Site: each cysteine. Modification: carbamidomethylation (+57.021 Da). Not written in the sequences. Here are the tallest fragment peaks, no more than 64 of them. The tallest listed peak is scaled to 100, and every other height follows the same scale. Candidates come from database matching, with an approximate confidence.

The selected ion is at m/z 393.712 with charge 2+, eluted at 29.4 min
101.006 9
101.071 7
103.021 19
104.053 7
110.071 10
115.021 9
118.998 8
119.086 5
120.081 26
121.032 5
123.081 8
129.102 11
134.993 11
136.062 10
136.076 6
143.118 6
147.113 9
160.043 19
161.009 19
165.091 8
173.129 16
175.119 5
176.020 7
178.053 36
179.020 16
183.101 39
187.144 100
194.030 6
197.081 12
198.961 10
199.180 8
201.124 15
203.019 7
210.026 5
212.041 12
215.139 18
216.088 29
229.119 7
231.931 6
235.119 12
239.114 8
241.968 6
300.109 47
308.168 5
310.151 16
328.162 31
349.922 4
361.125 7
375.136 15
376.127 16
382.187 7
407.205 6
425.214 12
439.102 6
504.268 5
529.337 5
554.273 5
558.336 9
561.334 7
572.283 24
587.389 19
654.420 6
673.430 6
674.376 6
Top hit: TIFPHTA
Probability correct: 90%
Alternatives: none found
Formula: C37H55N9O10
Protein: BAR/IMD domain-containing adapter protein 2-like 1 (BAIAP2L1, Q9UHR4)
Organism: Homo sapiens
Neutral mass: 785.409 Da
Cleavage: one end was not made by the enzyme
Stretches of unproven order: T1-I2, H5-A7
Assigned peaks: immonium H (110.071) | immonium F (120.081) | a(2) (187.144) | b(2) (215.139) | y(3)-H2O (310.151) | y(3) (328.162) | int. FPH (382.187) | y(4)-H2O (407.205) | y(4) (425.214) | y(5)-H2O (554.273) | y(5) (572.283)

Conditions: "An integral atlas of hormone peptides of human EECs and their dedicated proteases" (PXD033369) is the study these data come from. The sample under study is from Homo sapiens. Recorded for this sample: genotype: PCSK1 and PCSK2 double knockout. Digested with trypsin. Which instrument? Orbitrap Exploris 480.